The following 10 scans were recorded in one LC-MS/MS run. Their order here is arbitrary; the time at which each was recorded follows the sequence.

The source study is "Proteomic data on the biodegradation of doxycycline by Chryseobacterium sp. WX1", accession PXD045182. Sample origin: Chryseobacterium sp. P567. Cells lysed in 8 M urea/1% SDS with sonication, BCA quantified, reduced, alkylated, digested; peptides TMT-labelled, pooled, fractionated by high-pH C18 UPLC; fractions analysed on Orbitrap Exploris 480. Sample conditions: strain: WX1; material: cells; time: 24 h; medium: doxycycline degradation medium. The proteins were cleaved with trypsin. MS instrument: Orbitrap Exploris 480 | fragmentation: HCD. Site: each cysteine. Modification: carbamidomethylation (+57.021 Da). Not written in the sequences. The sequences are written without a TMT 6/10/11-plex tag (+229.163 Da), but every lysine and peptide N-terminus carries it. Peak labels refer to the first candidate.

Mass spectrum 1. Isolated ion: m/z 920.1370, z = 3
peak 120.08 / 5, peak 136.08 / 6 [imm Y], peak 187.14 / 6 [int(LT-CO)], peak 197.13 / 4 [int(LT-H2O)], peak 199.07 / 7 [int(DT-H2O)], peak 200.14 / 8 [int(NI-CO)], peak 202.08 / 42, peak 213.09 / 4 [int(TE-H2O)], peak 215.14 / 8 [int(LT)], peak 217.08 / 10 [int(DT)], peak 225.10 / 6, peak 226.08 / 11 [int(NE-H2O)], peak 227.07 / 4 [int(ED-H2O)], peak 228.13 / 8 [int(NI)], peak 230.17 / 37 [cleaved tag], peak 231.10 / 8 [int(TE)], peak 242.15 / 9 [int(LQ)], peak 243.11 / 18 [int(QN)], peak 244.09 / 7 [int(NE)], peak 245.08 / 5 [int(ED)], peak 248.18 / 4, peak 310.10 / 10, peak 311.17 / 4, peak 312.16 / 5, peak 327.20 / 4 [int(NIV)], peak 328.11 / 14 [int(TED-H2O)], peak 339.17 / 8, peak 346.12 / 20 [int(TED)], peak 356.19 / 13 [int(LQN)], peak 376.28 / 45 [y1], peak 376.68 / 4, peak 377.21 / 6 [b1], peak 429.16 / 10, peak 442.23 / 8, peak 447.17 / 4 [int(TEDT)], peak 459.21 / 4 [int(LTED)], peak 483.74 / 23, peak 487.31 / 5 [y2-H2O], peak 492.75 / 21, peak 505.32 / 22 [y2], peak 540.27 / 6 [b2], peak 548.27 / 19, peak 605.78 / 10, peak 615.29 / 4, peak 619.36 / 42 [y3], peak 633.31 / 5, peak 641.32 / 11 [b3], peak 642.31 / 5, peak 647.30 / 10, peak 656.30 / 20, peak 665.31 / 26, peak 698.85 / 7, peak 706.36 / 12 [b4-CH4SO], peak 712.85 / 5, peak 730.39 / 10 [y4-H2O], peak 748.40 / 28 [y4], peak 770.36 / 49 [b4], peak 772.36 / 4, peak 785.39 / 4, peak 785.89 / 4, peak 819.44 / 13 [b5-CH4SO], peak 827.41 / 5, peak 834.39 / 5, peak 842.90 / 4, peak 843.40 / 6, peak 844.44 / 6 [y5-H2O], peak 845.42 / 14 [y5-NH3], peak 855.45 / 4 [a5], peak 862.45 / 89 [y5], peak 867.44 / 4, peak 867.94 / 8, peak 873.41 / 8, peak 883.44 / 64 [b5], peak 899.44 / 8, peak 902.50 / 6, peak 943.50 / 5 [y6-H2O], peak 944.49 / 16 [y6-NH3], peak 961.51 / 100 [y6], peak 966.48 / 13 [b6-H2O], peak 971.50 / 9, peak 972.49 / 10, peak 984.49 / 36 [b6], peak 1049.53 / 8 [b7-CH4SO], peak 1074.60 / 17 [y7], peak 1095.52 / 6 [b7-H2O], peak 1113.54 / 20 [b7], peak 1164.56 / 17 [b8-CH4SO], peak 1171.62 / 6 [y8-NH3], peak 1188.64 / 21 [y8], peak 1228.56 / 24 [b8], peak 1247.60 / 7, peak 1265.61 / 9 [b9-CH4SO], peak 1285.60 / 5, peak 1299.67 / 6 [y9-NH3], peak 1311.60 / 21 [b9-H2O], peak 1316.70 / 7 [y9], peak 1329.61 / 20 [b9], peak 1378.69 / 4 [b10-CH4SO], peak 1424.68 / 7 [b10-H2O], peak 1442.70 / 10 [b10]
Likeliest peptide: M[Oxidation]YTELTEDTLQNIVNENEK, 99%
RT (min): 40.3

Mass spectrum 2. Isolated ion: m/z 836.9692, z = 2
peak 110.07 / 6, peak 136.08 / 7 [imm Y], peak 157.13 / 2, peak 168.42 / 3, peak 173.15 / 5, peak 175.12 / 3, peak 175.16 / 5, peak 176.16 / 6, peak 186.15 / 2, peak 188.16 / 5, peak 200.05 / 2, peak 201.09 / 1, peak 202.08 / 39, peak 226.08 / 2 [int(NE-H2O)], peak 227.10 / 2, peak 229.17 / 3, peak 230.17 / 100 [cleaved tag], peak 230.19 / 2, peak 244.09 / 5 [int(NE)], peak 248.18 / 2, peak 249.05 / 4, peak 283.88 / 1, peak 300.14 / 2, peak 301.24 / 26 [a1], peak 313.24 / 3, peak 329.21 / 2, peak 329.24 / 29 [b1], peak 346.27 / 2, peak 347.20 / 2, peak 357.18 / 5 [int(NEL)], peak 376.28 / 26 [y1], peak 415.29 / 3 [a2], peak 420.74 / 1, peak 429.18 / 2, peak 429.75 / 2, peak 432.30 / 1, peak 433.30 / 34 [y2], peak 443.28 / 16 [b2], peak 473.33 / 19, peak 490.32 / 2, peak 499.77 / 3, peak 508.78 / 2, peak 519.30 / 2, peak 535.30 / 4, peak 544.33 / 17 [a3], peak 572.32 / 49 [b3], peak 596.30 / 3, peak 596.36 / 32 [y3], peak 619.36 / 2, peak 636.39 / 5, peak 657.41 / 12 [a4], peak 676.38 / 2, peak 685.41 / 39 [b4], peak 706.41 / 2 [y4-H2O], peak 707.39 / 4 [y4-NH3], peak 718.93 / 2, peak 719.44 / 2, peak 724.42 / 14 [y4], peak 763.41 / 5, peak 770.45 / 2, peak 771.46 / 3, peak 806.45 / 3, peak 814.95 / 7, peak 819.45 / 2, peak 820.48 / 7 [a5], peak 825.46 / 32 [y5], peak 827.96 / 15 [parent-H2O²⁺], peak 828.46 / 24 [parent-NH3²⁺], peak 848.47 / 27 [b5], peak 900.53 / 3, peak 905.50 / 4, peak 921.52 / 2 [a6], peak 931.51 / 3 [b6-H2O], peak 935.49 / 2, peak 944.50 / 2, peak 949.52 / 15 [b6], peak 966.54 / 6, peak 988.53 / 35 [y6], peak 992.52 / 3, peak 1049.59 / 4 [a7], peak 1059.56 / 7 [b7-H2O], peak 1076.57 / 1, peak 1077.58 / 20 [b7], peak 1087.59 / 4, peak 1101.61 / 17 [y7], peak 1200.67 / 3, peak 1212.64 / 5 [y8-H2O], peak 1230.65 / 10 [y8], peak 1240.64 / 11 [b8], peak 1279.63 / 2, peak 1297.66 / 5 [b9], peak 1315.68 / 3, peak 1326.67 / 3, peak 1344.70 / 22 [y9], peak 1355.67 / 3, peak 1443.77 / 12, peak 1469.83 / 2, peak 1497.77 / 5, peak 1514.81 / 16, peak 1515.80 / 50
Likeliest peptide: VNELYTQYGK, 99%
RT (min): 30.4

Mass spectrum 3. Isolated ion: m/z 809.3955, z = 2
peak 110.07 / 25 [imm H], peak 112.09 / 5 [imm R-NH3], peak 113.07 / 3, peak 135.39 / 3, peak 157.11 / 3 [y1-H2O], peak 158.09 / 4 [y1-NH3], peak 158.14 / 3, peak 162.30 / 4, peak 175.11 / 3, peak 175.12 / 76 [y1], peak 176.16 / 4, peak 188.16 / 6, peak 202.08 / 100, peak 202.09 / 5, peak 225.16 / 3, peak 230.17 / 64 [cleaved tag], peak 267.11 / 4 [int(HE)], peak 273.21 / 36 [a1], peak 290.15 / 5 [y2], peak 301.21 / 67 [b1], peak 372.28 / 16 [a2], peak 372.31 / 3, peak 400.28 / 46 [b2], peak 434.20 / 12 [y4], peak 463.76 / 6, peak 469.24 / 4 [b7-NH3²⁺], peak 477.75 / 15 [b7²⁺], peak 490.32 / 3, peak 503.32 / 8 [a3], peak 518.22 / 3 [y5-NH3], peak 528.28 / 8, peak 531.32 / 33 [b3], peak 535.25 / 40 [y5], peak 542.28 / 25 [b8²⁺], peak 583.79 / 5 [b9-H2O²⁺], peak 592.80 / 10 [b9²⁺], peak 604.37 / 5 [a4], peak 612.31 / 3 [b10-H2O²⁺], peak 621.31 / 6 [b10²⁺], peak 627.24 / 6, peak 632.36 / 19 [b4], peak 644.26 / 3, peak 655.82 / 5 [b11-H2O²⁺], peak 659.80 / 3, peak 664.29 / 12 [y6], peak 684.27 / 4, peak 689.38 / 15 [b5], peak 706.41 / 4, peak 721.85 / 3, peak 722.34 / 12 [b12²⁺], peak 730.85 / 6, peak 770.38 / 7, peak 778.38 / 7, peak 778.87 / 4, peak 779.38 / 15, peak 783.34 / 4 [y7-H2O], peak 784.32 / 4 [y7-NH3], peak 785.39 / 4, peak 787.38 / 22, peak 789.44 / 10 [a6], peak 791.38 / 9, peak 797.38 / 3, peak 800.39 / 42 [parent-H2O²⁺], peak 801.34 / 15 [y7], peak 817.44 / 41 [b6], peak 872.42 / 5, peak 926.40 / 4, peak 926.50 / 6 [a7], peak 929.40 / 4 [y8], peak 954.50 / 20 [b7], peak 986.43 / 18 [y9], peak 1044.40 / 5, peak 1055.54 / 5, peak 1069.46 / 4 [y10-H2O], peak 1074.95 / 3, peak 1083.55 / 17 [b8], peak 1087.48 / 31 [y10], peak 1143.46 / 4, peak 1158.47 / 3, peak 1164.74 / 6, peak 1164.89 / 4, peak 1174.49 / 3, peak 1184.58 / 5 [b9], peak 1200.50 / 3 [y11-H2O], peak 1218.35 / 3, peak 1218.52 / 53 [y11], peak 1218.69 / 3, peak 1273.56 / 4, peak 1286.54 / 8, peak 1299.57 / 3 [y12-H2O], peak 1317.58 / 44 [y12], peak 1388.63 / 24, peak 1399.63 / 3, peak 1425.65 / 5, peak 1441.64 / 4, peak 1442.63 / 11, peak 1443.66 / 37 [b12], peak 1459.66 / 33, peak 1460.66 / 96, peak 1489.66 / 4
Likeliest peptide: AVMTGQHETGSDR, 99%
RT (min): 11.2

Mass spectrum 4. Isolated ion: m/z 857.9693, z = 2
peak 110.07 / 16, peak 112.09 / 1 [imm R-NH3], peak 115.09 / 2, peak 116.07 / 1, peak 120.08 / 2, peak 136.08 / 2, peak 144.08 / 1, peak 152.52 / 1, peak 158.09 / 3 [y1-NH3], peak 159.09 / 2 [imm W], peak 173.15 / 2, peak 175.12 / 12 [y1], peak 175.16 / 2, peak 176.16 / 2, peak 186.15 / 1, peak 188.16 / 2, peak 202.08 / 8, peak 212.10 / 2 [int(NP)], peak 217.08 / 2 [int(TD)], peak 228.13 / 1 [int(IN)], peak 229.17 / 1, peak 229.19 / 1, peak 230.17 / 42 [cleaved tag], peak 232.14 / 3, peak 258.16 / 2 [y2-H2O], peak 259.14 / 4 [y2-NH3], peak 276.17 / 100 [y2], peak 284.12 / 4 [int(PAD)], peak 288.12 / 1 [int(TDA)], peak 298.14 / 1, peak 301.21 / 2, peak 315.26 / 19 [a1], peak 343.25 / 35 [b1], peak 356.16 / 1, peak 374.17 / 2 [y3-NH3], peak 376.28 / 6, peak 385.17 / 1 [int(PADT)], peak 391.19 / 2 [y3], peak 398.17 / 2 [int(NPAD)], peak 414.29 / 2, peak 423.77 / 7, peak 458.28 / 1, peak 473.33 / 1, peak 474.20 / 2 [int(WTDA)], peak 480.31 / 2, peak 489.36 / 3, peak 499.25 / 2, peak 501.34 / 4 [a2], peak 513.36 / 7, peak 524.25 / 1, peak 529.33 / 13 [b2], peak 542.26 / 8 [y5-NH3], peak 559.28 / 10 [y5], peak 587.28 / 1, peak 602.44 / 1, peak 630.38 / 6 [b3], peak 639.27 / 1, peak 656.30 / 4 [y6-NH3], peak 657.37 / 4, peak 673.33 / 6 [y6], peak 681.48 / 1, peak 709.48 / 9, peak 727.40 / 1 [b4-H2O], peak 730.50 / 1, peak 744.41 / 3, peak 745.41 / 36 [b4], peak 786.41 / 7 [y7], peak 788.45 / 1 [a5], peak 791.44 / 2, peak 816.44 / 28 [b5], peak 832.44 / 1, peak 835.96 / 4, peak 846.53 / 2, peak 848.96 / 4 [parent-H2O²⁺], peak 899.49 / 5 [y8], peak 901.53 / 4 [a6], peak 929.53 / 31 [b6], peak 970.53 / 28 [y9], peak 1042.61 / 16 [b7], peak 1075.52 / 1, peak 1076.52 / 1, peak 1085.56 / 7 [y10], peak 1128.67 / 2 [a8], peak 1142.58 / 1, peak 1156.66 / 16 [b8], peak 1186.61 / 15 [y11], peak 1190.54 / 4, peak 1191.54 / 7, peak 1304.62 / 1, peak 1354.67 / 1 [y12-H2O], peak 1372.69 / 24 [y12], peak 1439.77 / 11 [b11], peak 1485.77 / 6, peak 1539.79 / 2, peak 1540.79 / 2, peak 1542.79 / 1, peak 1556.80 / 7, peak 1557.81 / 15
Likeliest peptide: LWTDAIINPADTR, 99%
RT (min): 39.1

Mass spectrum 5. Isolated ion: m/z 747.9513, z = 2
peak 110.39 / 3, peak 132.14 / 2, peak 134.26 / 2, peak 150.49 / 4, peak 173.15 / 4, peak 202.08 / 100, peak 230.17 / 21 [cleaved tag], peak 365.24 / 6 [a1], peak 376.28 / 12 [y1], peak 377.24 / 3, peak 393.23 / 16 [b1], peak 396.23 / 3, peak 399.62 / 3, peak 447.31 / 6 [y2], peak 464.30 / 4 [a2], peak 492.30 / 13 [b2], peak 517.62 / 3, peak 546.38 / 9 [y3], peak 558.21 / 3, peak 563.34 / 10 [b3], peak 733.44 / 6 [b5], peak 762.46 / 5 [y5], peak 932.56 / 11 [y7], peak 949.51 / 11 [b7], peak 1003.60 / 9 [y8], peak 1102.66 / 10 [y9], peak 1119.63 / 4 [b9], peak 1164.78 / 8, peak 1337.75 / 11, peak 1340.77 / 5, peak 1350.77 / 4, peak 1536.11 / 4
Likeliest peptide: YVAGLTDVAK, 99%
RT (min): 42.7

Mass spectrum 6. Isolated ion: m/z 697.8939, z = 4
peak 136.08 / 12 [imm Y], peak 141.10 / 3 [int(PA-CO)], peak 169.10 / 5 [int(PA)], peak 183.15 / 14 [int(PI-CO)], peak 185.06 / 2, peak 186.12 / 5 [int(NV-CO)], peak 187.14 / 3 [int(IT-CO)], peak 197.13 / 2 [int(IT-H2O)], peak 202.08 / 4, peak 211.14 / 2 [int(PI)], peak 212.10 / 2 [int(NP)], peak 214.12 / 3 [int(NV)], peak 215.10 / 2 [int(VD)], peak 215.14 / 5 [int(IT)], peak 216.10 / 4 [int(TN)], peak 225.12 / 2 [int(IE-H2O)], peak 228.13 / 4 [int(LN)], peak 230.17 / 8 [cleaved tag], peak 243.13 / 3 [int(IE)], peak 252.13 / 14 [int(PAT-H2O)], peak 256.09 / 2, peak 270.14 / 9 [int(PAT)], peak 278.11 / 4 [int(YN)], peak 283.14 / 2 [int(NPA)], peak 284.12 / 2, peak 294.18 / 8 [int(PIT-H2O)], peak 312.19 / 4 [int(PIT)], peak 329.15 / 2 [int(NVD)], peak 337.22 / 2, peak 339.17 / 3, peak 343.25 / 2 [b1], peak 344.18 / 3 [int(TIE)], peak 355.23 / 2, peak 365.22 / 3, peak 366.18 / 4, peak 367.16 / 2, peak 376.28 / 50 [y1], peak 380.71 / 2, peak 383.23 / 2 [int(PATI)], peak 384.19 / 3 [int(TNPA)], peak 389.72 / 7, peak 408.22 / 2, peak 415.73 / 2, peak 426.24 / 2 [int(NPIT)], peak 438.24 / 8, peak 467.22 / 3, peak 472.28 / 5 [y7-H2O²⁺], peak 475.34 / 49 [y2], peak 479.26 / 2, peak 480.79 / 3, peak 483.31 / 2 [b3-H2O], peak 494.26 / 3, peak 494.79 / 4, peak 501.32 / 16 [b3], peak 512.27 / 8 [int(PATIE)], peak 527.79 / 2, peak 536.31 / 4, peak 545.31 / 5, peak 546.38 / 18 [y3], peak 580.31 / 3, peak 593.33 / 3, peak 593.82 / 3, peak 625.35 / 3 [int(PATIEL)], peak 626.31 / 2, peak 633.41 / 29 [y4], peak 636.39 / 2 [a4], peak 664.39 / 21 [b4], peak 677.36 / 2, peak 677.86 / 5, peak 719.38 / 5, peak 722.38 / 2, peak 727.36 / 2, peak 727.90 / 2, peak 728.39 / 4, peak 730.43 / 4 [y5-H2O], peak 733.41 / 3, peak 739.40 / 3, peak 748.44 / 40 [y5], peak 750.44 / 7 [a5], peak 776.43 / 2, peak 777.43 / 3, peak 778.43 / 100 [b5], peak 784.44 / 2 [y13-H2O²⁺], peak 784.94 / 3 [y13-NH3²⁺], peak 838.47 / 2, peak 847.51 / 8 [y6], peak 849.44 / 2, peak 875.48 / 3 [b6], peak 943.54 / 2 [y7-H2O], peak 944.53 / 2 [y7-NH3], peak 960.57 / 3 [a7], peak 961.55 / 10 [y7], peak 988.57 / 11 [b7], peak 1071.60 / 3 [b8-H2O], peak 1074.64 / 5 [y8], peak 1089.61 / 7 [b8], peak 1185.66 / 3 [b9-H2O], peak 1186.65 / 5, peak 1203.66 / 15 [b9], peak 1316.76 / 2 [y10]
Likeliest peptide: LGTYNPITNPATIELNVDSAVK, 99%
RT (min): 41.8

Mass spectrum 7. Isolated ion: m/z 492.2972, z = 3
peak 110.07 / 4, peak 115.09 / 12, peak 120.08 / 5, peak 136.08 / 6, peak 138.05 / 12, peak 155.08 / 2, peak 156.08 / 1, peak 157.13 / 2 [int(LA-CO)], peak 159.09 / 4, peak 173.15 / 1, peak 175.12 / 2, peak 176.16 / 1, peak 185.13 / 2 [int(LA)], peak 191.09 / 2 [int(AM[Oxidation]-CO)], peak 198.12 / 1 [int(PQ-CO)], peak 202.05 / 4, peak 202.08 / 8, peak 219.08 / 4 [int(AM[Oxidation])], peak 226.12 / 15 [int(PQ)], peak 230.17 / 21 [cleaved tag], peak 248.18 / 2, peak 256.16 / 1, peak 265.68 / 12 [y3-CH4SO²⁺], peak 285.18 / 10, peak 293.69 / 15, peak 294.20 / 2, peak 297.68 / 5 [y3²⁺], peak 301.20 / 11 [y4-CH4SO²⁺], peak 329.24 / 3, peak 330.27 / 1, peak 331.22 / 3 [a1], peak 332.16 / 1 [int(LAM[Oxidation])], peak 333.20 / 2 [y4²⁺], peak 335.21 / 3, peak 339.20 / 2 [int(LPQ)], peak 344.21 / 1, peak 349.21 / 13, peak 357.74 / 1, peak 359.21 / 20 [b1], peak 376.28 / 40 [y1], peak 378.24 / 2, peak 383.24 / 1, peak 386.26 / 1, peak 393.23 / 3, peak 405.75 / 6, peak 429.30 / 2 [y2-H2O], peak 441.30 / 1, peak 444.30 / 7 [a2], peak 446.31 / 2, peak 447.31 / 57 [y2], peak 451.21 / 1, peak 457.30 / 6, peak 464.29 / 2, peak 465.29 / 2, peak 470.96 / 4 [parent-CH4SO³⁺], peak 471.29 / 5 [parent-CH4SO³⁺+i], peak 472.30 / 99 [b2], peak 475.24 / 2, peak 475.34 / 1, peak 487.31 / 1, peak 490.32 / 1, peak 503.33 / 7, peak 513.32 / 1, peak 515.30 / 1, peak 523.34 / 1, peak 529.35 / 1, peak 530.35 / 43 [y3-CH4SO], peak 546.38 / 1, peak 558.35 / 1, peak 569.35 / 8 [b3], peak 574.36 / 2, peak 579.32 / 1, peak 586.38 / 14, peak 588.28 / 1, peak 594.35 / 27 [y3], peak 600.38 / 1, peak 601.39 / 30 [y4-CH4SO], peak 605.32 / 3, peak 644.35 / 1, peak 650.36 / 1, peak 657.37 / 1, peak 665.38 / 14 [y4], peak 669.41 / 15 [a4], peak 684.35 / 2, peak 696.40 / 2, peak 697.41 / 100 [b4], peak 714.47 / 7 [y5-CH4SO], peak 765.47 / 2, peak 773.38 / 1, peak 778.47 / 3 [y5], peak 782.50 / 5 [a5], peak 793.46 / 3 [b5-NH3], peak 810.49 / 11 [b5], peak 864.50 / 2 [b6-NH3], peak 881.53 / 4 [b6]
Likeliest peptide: ELPQLAM[Oxidation]AK, 99%
RT (min): 30.9

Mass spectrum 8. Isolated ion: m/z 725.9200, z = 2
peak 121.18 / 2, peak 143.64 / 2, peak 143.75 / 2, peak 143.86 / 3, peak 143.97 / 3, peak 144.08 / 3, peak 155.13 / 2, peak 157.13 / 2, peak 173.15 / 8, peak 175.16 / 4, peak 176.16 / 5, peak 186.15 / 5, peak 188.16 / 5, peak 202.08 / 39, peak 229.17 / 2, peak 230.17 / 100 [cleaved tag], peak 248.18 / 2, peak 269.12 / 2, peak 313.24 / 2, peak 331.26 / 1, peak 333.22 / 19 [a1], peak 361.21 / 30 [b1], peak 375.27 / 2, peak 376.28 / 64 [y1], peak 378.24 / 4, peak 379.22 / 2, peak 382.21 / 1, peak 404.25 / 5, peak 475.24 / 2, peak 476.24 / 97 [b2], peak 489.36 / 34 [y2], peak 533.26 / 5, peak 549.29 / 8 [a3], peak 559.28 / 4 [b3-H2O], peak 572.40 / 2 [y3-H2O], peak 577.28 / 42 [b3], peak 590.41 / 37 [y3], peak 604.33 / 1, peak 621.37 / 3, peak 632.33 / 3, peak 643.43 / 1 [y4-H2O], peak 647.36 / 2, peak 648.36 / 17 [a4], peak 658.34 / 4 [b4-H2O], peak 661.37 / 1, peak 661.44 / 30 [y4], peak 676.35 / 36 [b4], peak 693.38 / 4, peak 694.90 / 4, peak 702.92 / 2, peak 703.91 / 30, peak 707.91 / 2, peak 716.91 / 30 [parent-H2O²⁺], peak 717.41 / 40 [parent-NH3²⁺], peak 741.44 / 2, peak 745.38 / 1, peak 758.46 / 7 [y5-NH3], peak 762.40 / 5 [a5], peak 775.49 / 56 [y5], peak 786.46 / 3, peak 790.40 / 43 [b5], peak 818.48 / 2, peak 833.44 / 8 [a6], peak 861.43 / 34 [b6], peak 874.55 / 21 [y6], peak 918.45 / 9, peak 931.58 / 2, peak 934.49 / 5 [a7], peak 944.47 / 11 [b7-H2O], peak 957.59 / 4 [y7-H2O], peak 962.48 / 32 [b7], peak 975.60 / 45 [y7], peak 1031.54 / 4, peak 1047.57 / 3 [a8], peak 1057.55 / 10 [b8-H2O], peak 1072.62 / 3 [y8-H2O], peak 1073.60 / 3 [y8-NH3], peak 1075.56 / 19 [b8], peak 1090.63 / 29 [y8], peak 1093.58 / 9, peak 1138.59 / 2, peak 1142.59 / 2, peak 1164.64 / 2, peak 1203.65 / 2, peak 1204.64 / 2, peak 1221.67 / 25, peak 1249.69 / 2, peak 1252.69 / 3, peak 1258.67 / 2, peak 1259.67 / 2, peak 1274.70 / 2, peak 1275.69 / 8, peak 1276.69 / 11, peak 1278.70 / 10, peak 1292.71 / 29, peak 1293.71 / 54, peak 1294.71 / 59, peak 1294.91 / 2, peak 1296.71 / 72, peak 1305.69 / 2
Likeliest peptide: MDTVNATLK, 99%
RT (min): 27.8

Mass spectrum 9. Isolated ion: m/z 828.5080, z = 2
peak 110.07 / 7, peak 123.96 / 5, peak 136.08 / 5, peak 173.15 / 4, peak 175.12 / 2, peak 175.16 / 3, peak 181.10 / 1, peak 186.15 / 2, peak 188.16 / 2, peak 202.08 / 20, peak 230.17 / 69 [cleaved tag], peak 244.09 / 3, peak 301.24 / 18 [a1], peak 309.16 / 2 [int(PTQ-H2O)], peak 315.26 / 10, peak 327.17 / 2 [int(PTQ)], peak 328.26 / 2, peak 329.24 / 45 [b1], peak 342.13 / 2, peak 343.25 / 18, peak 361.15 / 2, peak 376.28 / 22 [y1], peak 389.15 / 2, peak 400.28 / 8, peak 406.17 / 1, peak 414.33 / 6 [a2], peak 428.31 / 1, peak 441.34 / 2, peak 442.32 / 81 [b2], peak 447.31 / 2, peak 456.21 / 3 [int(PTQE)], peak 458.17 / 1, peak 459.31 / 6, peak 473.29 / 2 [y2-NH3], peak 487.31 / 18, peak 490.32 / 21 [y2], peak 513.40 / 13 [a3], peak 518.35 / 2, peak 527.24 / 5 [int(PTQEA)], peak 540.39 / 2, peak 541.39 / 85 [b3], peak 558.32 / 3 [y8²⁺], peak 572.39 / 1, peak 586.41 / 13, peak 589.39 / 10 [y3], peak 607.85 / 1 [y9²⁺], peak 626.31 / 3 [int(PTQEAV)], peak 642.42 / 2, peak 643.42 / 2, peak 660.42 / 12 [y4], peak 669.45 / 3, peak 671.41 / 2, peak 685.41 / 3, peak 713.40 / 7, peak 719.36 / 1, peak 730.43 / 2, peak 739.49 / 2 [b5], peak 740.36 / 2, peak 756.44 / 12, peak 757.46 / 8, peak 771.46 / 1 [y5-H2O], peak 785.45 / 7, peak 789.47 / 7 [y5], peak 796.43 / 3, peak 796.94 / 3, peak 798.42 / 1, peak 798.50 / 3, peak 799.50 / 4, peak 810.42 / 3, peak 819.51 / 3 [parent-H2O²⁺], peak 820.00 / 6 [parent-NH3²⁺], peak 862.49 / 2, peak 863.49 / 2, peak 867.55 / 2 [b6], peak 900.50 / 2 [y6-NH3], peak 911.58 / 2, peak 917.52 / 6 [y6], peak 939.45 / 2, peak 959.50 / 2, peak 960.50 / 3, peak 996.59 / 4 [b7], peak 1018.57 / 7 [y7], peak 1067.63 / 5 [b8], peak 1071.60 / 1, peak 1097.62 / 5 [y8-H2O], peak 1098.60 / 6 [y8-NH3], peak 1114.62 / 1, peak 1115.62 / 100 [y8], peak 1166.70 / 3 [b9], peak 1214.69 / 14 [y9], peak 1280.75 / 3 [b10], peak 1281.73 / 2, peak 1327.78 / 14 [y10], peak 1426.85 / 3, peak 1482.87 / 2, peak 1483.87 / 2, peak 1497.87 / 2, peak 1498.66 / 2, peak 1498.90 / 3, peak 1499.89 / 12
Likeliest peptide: VLVPTQEAVNK, 99%
RT (min): 30.7

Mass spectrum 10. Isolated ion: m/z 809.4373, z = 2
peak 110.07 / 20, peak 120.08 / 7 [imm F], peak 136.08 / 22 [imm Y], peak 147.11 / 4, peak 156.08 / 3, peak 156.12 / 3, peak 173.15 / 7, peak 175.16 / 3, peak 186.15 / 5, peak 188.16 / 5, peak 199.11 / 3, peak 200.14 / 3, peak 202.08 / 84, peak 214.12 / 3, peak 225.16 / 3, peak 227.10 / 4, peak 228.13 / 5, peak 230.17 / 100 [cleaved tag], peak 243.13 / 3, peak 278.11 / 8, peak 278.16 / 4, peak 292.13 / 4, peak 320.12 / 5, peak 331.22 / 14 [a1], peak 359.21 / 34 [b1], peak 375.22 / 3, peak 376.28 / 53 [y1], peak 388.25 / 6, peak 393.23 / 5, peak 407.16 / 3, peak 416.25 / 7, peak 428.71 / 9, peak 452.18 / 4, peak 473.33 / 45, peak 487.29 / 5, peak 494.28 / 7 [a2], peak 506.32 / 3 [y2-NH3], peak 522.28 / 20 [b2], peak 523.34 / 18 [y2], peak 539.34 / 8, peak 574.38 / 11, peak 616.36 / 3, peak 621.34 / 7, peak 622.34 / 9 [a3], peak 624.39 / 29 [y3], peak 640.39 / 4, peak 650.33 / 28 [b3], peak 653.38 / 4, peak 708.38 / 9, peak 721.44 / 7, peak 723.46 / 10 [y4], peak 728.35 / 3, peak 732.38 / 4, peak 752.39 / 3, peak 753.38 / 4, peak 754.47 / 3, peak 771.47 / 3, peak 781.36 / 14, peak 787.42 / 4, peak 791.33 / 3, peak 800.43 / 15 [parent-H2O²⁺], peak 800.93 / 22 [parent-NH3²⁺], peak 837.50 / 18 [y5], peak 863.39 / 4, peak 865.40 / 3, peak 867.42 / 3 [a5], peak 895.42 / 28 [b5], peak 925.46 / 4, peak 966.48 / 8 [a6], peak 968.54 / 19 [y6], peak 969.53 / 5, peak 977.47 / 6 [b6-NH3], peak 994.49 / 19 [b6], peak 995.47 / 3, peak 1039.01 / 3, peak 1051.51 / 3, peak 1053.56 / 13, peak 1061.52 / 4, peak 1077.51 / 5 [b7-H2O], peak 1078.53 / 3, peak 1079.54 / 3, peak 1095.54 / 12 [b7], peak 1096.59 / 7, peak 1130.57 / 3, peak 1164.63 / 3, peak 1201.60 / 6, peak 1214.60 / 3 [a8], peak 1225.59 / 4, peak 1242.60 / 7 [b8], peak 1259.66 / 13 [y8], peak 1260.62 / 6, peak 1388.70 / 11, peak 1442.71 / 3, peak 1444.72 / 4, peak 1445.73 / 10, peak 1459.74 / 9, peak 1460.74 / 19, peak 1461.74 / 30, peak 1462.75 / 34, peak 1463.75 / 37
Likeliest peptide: EYQMNVTFK, 99%
RT (min): 32.2